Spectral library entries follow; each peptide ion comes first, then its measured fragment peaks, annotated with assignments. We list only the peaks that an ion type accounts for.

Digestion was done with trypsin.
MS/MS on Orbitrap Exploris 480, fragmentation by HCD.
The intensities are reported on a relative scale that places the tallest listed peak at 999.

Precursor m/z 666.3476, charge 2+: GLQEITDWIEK
129.101	192	y1-H2O
143.117	134	a2
147.112	180	y1
171.112	314	b2
276.154	159	y2
282.143	140	b3-NH3
299.169	700	b3
410.200	340	b4-H2O
523.284	135	b5-H2O
791.390	999	y6
904.472	589	y7
Confidence: 99%